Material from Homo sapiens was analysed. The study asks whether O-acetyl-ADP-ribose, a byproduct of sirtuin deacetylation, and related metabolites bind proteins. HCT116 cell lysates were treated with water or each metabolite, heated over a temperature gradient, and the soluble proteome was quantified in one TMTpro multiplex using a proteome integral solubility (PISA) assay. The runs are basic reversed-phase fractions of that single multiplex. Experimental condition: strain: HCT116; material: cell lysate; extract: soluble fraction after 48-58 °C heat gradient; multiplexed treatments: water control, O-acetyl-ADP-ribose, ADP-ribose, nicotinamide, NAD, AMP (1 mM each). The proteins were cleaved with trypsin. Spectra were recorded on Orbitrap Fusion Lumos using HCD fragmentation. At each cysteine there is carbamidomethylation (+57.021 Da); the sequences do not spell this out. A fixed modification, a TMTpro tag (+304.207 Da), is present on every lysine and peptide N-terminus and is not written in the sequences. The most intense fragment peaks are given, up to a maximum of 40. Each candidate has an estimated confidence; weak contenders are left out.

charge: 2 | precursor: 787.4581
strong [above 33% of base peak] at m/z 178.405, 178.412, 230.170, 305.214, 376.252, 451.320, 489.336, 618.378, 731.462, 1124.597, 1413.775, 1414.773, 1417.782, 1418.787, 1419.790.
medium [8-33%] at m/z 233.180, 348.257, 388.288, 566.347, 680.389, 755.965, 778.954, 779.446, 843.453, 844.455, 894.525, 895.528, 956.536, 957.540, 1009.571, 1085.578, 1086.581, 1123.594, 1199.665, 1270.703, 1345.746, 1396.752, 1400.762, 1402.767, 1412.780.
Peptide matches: {"AIELYNDK": 0.99}
Chemical formula: C59[13C]14H118N12[15N]4O21
Mass error: +0.5 ppm
Intensity explained: 35%
Bond coverage: 7 of 7
Protein match: Ubiquitin thioesterase otulin (OTULIN, Q96BN8)
Residues: 240-247
Organism: Homo sapiens
Measured neutral mass: 1572.902 Da
Order taken from the database: none
Labelled peaks: 305.214 (whole tag), 348.257 (a1), 376.252 (b1), 451.320 (y1), 489.336 (b2), 566.347 (y2), 618.378 (b3), 680.389 (y3), 731.462 (b4), 843.453 (y4), 844.455 (y4 isotope), 894.525 (b5), 956.536 (y5), 1085.578 (y6), 1123.594 (b7)